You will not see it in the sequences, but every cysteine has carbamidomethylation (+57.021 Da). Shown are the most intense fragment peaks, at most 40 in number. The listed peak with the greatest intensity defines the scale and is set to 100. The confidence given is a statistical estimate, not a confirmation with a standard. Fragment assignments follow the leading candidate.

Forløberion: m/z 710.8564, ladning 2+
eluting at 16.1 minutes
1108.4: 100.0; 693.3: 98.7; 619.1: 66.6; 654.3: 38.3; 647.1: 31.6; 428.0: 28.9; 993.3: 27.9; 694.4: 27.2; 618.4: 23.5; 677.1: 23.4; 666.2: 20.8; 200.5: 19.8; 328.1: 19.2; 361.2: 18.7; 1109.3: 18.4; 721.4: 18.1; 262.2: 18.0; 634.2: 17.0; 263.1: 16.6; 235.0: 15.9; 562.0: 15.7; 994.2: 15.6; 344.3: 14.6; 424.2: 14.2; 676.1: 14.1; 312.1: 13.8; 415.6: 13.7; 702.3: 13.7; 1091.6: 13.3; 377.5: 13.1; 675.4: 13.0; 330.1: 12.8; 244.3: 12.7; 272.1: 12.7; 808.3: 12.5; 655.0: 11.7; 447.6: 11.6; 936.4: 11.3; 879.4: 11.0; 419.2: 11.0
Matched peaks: 262.2 y2; 361.2 y3; 634.2 y6; 721.4 y7; 808.3 y8; 879.4 y9; 936.4 y10; 993.3 y11; 1108.4 y12; 619.1 y13²⁺; 654.3 y14²⁺; 428.0 b4; 994.2 y11+i; 1109.3 y12+i
Sequence: IAKN[Deamidated]GGASSSADVSR 0.98
Theoretical neutral mass: 1419.6954 Da; Mass error: +2.0 ppm; Bond coverage: 11 of 14; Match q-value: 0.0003; From protein: ATP-dependent protease ATPase subunit ClpY (clpY, P39778); Position in protein: 284-298; Residues the ladder does not order: S10-D12, S14-R15

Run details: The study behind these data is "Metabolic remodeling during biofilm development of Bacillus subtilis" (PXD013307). organism=Bacillus subtilis subsp. subtilis NCIB 3610 = ATCC 6051 = DSM 10. Experimental condition: strain: NCIB 3610; material: pellicle biofilm cells; time: 28 h. Digested with trypsin. Ions fragmented via HCD. Fragments were measured at unit resolution, so match them within 0.5 m/z.